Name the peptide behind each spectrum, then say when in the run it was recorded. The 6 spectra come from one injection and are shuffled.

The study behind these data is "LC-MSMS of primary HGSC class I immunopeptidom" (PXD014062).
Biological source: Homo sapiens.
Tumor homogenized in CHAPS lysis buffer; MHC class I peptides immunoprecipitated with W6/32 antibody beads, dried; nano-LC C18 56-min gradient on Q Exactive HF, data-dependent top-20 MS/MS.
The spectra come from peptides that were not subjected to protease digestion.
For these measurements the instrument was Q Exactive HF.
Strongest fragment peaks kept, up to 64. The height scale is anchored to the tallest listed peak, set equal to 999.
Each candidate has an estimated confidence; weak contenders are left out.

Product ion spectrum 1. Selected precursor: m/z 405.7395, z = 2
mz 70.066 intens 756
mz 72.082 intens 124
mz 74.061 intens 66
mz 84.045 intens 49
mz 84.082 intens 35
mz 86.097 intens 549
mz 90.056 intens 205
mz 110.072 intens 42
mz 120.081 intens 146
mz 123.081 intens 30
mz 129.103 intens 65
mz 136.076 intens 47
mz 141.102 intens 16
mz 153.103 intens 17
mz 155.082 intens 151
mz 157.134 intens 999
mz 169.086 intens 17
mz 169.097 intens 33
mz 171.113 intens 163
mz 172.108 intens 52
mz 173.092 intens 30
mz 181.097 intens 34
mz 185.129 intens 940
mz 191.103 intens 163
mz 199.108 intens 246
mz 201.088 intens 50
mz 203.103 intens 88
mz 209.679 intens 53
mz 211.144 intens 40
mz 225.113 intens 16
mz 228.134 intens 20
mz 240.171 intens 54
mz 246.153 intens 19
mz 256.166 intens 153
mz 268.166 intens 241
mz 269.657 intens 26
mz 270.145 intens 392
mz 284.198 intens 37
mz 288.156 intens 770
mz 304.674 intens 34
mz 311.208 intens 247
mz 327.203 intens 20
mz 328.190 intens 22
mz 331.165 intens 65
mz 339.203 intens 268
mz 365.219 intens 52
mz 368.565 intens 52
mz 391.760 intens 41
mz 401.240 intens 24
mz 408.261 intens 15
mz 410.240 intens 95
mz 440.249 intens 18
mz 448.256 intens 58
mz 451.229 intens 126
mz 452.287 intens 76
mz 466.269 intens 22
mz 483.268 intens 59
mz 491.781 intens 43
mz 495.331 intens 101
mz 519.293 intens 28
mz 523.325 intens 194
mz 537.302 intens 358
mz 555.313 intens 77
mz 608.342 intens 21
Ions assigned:
90.056 → y1
191.103 → y2
288.156 → y3
401.240 → y4
555.313 → y6
185.129 → b2
256.166 → b3
410.240 → b5
523.325 → b6
173.092 → y2-H2O
270.145 → y3-H2O
440.249 → y5-H2O
537.302 → y6-H2O
608.342 → y7-H2O
157.134 → a2
495.331 → a6
141.102 → int AP-CO
155.082 → int PG
169.097 → int AP
171.113 → int GL
181.097 → int PT-H2O
199.108 → int PT
211.144 → int LP
268.166 → int PGL
339.203 → int LAPG
365.219 → int PGLP
466.269 → int PGLPT
70.066 → Imm-P
74.061 → Imm-T
86.097 → Imm-L/I
Hits:
1. ALAPGLPTA (99%)
tR = 64.1 min

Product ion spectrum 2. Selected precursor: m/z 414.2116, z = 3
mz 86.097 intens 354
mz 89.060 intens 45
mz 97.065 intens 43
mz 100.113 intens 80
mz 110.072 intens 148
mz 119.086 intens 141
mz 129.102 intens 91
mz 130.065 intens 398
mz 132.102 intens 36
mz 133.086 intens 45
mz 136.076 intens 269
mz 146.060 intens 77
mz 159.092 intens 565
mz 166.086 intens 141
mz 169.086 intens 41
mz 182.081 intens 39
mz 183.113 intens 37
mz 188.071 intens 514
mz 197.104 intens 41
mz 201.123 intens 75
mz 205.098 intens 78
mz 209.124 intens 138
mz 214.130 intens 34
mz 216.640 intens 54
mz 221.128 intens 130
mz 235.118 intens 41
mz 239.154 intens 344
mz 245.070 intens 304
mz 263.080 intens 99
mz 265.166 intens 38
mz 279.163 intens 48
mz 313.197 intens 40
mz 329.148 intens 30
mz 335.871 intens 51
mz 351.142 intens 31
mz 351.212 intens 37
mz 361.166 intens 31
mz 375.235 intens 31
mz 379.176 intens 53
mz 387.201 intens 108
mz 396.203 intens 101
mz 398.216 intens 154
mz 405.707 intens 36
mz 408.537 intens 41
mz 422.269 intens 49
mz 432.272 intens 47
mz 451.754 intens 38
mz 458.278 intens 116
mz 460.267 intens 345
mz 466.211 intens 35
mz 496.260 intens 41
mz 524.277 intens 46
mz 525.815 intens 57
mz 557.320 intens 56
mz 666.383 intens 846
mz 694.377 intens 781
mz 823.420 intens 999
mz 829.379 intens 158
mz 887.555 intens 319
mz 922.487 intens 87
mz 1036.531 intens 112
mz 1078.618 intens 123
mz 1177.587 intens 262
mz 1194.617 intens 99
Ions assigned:
205.098 → y1
214.130 → b2
313.197 → b3
460.267 → b4
557.320 → b5
279.163 → b5++
694.377 → b6
823.420 → b7
922.487 → b8
1036.531 → b9
197.104 → b2-NH3
432.272 → a4
666.383 → a6
408.537 → prec-NH3+++
110.072 → Imm-H
159.092 → Imm-W
Hits:
1. GRVFPHEVNW (99%)
tR = 69.9 min

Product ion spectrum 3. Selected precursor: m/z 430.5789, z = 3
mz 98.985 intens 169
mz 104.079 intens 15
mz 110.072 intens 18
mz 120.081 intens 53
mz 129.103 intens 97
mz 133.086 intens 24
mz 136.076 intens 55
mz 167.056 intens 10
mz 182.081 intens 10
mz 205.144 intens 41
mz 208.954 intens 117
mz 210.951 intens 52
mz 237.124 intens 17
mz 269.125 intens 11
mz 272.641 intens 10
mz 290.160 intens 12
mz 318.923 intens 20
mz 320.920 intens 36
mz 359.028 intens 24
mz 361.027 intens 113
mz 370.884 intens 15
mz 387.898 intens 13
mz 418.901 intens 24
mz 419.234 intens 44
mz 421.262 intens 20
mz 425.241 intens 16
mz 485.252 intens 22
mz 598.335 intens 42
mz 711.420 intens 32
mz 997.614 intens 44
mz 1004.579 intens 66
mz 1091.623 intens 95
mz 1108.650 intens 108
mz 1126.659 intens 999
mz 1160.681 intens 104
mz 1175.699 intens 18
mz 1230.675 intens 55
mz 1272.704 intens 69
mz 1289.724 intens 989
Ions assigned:
182.081 → y1
485.252 → y3
598.335 → y4
711.420 → y5
1004.579 → y7
1160.681 → y8
290.160 → b4++
1108.650 → b8
269.125 → b2-NH3
1091.623 → b8-NH3
1289.724 → prec
110.072 → Imm-H
120.081 → Imm-F
136.076 → Imm-Y
Hits:
1. ERHRILFRY (99%)
tR = 50.5 min

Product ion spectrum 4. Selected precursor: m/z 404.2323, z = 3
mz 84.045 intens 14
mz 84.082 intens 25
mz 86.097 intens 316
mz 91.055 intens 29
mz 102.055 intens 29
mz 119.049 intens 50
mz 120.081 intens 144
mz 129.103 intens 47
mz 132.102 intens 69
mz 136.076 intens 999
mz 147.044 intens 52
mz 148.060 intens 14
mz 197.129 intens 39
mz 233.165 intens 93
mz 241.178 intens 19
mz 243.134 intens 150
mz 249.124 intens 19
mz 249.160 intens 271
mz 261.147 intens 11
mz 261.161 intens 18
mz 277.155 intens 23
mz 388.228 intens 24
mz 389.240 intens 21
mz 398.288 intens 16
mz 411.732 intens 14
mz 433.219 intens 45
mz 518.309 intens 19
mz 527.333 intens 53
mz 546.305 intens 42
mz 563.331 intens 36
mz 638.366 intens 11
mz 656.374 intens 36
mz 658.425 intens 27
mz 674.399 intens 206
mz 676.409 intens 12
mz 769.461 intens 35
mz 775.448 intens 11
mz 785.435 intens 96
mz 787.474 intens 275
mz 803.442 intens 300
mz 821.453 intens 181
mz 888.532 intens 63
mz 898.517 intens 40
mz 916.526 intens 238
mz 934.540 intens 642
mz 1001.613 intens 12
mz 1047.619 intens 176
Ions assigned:
132.102 → y1
261.147 → y2
389.240 → y3
658.425 → y5
787.474 → y6
934.540 → y7
1047.619 → y8
277.155 → b2
411.732 → b6++
243.134 → y2-H2O
769.461 → y6-H2O
916.526 → y7-H2O
249.160 → a2
233.165 → int LF-CO
261.161 → int LF
398.288 → int RIK
433.219 → int FER
527.333 → int ERIK
546.305 → int LFER
84.045 → Imm-E-H2O
84.082 → Imm-K-NH3
86.097 → Imm-L/I
102.055 → Imm-E
120.081 → Imm-F
136.076 → Imm-Y
Hits:
1. YLFERIKEL (99%)
tR = 85.4 min

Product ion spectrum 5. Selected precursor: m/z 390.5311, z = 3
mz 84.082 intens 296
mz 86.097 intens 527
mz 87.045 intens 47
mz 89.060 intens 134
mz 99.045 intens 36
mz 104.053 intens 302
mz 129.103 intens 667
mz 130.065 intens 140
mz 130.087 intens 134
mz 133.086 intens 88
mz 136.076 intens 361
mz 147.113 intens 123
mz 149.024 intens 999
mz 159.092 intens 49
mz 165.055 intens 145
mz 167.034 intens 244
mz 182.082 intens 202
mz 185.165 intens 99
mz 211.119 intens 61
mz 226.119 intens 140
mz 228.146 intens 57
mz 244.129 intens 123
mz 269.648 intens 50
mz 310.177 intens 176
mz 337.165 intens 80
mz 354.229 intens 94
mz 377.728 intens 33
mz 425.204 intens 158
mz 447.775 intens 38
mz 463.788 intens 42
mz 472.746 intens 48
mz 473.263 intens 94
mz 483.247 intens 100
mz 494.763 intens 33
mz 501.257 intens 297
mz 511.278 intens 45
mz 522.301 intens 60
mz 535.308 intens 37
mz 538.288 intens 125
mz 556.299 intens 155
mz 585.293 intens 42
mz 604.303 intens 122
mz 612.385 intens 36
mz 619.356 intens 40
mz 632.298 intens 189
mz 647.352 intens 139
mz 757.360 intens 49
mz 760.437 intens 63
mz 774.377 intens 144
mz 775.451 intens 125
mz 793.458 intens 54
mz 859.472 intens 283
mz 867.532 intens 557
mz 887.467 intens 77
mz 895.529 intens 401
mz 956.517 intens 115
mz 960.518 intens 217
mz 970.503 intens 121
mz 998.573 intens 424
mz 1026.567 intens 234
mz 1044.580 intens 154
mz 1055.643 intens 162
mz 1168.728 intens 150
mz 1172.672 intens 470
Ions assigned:
182.082 → y1
310.177 → y2
425.204 → y3
538.288 → y4
269.648 → y4++
228.146 → b2
501.257 → b4
632.298 → b5
211.119 → b2-NH3
483.247 → b4-H2O
970.503 → b8-H2O
473.263 → a4
604.303 → a5
585.293 → prec++
84.082 → Imm-K-NH3
86.097 → Imm-L/I
104.053 → Imm-M
136.076 → Imm-Y
159.092 → Imm-W
Hits:
1. ARWSMIDKY (99%)
tR = 66.3 min

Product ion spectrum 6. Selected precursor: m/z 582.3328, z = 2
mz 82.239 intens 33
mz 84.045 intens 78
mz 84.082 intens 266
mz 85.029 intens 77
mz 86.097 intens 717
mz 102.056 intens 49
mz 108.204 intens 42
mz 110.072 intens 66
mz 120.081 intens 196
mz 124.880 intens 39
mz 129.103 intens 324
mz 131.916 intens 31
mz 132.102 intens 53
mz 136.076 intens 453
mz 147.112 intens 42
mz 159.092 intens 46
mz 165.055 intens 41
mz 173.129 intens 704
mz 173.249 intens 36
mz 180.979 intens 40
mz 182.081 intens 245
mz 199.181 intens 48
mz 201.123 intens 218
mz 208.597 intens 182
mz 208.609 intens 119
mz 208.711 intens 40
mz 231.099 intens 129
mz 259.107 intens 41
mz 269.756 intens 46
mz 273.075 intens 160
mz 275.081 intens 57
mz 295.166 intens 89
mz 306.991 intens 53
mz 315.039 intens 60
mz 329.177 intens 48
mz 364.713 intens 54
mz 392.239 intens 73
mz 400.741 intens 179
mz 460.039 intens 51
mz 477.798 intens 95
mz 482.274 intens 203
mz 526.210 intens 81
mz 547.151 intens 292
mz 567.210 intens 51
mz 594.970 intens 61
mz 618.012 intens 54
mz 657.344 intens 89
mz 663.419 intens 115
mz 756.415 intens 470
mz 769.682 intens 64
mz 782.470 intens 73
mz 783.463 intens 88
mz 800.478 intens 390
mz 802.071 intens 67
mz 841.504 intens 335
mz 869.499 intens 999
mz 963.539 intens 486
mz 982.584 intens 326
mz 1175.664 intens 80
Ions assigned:
182.081 → y1
295.166 → y2
663.419 → y5
800.478 → y6
400.741 → y6++
963.539 → y7
482.274 → y7++
201.123 → b2
657.344 → b5
329.177 → b5++
756.415 → b6
869.499 → b7
982.584 → b8
173.129 → a2
841.504 → a7
86.097 → Imm-L/I
110.072 → Imm-H
136.076 → Imm-Y
Hits:
1. SLYHRVLLY (99%)
tR = 70.5 min